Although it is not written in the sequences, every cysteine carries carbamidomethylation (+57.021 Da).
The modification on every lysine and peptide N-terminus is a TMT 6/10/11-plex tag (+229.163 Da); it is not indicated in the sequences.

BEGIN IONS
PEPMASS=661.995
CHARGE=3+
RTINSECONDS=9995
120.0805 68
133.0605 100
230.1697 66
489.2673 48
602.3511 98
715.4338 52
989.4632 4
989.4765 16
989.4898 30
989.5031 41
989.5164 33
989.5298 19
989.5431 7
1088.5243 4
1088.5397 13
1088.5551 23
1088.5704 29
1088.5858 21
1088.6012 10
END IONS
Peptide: VCLLGCGVCTGFGAAVN
Certainty: strong
Elemental formula: C81[13C]4H139N22[15N]O25S3
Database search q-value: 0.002
Termini: one end was not made by the enzyme
Order not shown by the fragments: V1-C2, G5-G7, C9-V16
Ions assigned:
133.0605 → y1
489.2673 → b2
602.3511 → b3
715.4338 → b4
989.5164 → b7
1088.5858 → b8
120.0805 → Imm-F
230.1697 → tag ion

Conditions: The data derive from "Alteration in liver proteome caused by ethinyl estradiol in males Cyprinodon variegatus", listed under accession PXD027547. The sample comes from Cyprinodon variegatus. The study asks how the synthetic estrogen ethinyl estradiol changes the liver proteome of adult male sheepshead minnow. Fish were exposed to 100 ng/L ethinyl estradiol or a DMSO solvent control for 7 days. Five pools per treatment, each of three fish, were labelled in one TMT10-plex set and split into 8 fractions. Sample details: run type: fraction series; material: liver; sex: male; TMT mix: 5 ethinyl estradiol 100 ng/L pools and 5 solvent control (DMSO) pools; time: 7 days exposure. Digestion: trypsin. The peptides were measured on LTQ Orbitrap Elite.